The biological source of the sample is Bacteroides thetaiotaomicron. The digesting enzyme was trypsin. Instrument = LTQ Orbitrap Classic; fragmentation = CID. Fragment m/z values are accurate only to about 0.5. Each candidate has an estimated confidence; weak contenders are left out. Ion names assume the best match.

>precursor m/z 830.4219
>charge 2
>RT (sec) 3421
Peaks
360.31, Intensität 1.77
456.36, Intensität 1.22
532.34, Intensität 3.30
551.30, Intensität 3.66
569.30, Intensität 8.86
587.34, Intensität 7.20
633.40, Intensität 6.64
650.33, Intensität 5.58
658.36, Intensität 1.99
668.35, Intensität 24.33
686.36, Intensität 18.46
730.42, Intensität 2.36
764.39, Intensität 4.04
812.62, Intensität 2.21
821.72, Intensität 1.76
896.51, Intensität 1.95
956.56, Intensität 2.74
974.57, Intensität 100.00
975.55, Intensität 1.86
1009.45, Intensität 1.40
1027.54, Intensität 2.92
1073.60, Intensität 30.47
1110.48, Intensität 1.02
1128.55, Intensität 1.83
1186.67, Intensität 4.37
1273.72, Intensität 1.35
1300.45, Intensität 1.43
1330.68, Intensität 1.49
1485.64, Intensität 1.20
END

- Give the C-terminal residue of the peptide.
  R = arginine.

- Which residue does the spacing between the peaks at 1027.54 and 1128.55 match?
  The interval measures 101.01 and matches threonine (T), residue mass 101.05.

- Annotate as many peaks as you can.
  y3 +GQR = 360.31, y5 +GD = 532.34, y6 +T = 633.40, y7 +M = 764.39, y9 +PL = 974.57, y10 +V = 1073.60, y11 +I = 1186.67, y14^2 +EGS = 730.42, b6 = 587.34, b7 +V = 686.36, b9 +PL = 896.51, b10 +M = 1027.54, b11 +T = 1128.55, y9-H2O = 956.56, b6-H2O = 569.30, b7-H2O = 668.35, y9 isotope = 975.55

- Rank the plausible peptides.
  VTEGSIVPLMTGDGQR
Assignment confidence: almost certain
Not ruled out: none in contention

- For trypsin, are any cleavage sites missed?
  Zero missed sites.

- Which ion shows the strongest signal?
  Ion y9 is the peak at m/z 974.57: the last 9 residues (PLMTGDGQR), charge 1+.

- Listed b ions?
  b6, b7, b9, b10 and b11.

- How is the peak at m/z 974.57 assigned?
  The ion y9 accounts for m/z 974.57: the last 9 residues (PLMTGDGQR), charge 1+.